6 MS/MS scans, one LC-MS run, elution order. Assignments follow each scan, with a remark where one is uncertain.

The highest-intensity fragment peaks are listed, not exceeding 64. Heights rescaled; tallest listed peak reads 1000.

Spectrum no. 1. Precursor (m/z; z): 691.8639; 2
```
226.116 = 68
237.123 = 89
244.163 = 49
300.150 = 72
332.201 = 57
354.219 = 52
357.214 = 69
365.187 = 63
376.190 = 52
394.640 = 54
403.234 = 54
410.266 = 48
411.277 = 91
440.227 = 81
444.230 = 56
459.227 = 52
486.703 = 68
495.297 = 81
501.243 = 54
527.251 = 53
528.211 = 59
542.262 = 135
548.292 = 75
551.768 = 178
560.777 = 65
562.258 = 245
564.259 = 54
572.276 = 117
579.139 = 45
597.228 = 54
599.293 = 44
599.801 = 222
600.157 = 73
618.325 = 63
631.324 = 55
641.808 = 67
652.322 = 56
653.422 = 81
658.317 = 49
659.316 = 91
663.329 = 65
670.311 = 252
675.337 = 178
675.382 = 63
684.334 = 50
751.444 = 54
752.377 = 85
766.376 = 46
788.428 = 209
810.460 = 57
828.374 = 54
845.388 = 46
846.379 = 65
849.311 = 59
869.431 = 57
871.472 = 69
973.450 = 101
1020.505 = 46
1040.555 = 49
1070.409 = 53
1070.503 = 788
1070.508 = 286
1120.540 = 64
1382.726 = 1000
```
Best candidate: ALKPGAWSNPEGR
Confidence: 99%
Peaks accounted for: y5 (572.276), y6 (659.316), y7 (845.388), y9 (973.450), y10 (1070.503), y11²⁺ (599.801), y4-H2O (440.227), y7-NH3 (828.374), parent (1382.726), int. PGA (226.116)

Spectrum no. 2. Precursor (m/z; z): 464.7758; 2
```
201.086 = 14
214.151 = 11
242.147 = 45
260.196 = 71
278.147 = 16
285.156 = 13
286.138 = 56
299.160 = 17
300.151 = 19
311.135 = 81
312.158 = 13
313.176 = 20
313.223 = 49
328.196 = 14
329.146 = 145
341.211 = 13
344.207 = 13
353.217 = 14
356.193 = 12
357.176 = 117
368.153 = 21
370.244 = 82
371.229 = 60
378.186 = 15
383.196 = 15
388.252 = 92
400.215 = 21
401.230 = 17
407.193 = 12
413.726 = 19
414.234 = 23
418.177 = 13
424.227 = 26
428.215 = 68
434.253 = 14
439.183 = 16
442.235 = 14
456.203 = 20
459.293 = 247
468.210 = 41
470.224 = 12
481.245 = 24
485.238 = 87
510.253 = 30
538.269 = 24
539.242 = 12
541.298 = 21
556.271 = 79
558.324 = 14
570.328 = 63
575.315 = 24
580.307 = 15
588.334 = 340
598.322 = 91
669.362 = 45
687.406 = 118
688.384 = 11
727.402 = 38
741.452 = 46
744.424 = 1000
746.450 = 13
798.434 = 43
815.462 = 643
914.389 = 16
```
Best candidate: LAGVEAQIK
Confidence: 99%
Peaks accounted for: y2 (260.196), y3 (388.252), y4 (459.293), y5 (588.334), y6 (687.406), y6²⁺ (344.207), y7 (744.424), y8 (815.462), b3 (242.147), b6 (541.298), b7 (669.362), y3-H2O (370.244), y3-NH3 (371.229), y5-H2O (570.328), y7-NH3 (727.402), y8-NH3 (798.434), a3 (214.151), int. EA (201.086), int. GVE (286.138), int. EAQ-H2O (311.135), int. EAQ (329.146), int. AGVE (357.176), int. VEAQ (428.215)

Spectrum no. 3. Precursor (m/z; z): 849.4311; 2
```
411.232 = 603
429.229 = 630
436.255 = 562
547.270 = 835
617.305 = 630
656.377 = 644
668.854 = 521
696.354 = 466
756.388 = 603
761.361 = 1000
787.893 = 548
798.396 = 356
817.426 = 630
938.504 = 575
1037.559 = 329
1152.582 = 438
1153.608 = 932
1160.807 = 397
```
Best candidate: LDM[Oxidation]AVDVLAAHEEIR
Confidence: 60%
Peaks accounted for: y8 (938.504), y9 (1037.559), b11 (1152.582), b7-CH4SO (696.354), parent-CH4SO²⁺ (817.426)

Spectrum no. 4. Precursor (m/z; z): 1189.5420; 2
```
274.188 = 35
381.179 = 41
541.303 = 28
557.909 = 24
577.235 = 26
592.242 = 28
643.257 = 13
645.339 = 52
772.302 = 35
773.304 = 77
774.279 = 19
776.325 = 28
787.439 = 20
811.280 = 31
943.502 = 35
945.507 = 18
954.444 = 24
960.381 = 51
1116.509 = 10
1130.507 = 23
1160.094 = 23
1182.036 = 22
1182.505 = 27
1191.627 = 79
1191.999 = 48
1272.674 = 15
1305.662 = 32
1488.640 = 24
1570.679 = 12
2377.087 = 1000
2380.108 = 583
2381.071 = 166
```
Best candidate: MQFDSYSTGGDVFAQVNEQVR
Confidence: 90%
Peaks accounted for: y2 (274.188), y5 (645.339), y8 (943.502), b6 (772.302), b8 (960.381)

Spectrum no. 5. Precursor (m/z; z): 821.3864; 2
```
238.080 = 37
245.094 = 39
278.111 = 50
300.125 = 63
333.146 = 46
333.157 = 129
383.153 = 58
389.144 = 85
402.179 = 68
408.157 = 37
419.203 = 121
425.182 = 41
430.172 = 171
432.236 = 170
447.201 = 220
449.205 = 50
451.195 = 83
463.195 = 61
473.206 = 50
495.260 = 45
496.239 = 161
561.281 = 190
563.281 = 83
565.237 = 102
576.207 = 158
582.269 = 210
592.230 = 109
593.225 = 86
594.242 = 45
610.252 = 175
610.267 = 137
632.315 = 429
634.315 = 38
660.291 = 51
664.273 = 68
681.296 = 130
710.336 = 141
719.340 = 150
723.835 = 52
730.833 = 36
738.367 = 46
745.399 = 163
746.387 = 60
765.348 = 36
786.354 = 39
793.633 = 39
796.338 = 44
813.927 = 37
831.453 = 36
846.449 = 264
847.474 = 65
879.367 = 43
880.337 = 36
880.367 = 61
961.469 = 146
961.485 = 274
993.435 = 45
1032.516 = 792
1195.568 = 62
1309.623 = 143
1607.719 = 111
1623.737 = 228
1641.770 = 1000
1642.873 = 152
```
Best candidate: FGQNYADTLAEWAR
Confidence: 99%
Peaks accounted for: y3 (432.236), y4 (561.281), y5 (632.315), y6 (745.399), y7 (846.449), y8 (961.469), y9 (1032.516), y10 (1195.568), y11 (1309.623), y12²⁺ (719.340), b3 (333.157), b4 (447.201), b5 (610.267), b6 (681.296), b7 (796.338), y12-H2O²⁺ (710.336), b4-NH3 (430.172), b6-NH3 (664.273), b8-H2O (879.367), b8-NH3 (880.337), b9-NH3 (993.435), a4 (419.203), a5 (582.269), parent (1641.770), int. GQNY (463.195)

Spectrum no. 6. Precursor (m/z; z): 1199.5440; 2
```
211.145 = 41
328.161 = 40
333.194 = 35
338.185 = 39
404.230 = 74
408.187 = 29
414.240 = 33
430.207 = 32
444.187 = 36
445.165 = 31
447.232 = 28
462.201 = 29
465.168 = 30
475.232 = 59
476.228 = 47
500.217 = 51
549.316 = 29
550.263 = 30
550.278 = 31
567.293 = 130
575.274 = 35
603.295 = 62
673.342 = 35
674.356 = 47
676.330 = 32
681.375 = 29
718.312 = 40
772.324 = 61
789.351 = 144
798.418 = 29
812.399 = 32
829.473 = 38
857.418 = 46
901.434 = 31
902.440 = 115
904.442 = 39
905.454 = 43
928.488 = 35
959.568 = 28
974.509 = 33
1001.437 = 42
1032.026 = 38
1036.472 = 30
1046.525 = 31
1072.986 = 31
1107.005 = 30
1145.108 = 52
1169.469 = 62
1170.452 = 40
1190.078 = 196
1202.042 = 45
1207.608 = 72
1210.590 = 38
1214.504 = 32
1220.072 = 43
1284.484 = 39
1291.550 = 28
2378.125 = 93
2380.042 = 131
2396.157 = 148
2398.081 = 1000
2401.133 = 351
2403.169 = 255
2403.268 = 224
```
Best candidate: NAAAFGADAIVLDADC[Carbamidomethyl]C[Carbamidomethyl]DPLYR
Confidence: 90%
Peaks accounted for: y2 (338.185), y9 (1169.469), y10 (1284.484), y20²⁺ (1107.005), b4 (328.161), b5 (475.232), b7 (603.295), b8 (718.312), b9 (789.351), b10 (902.440), b9-NH3 (772.324), a5 (447.232), parent (2398.081)

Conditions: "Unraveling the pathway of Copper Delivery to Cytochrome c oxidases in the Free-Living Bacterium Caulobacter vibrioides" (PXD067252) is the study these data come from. The biological source of the sample is Caulobacter vibrioides NA1000. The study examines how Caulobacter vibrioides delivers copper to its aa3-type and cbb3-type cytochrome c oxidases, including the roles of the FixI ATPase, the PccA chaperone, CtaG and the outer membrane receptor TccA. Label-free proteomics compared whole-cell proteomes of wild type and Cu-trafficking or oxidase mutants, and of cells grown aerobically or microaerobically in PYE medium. The sample: strain: NA1000; material: whole cells. The sample was digested using trypsin. The spectra were recorded on timsTOF Pro.